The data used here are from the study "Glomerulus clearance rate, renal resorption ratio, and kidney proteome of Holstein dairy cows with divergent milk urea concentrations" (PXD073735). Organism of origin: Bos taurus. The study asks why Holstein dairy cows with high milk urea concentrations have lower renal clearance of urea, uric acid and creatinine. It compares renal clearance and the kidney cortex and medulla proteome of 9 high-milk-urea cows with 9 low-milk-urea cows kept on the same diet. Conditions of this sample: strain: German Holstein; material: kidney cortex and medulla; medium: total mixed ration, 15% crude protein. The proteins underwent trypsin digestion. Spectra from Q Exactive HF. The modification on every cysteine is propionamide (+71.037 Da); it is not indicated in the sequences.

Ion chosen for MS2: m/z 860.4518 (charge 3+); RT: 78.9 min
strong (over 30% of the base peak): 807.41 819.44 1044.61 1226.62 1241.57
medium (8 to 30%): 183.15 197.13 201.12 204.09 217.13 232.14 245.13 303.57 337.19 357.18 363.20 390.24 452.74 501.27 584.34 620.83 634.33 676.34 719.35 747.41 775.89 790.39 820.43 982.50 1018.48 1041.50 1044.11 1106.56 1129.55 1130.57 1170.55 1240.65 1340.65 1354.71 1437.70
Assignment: QSHPLPFPPPAALPFYPTSVYPR, probability 90%
Modified residues: none
Chemical formula: C126H179N29O30
Theoretical neutral mass: 2578.3373 Da
Mass error: -1.4 ppm
Share of listed intensity explained: 42%
Cleavages seen: 8 of 22
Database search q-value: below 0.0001
Annotation:
| m/z | ion |
|---|---|
| 337.19 | internal PPAA |
| 363.20 | internal PPPA |
| 452.74 | b8++ |
| 501.27 | b9++ |
| 620.83 | b12++ |
| 790.39 | b7-NH3 |
| 807.41 | b7 |
| 819.44 | y7 |
| 982.50 | y8 |
| 1129.55 | y9 |
| 1226.62 | y10 |
| 1240.65 | b12 |